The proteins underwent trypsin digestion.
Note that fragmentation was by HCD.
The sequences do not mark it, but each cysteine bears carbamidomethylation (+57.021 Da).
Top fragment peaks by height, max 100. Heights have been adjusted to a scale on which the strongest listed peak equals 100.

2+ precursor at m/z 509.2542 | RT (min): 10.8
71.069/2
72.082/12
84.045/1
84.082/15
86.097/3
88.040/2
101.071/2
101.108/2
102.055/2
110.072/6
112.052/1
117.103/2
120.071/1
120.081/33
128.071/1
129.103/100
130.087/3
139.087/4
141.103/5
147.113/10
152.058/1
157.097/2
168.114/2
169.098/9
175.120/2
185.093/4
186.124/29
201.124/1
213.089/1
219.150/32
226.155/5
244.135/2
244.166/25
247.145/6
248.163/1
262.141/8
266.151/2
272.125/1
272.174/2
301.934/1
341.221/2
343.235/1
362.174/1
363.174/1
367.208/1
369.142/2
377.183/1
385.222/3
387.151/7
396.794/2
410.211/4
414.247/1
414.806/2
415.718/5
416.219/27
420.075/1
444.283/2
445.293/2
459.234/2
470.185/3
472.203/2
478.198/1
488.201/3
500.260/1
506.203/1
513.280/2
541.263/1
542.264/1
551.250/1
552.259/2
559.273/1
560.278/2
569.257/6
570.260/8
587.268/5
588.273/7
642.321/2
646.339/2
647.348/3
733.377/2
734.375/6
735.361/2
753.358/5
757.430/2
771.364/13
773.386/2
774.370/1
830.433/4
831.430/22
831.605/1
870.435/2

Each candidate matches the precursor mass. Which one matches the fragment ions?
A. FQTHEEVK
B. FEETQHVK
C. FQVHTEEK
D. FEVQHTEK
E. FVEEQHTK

Candidate E.

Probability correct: 99%
Ions assigned: {"y1-H2O+": 129.103, "immonium F": 120.081, "a2+": 219.150, "immonium K-NH3": 84.082, "y6+": 771.364, "immonium V": 72.082, "y1+": 147.113, "internal EEQ": 387.151, "b2+": 247.145, "immonium H": 110.072, "y6-H2O+": 753.358, "y1-NH3+": 130.087, "y3+": 385.222, "y7+": 870.435, "y5+": 642.321, "y4+": 513.280, "immonium Q": 101.071, "immonium E": 102.055, "internal EEQ-H2O": 369.142, "immonium K": 101.108, "y3-H2O+": 367.208, "immonium E-H2O": 84.045, "y6-H2O++": 377.183, "y2+": 248.163}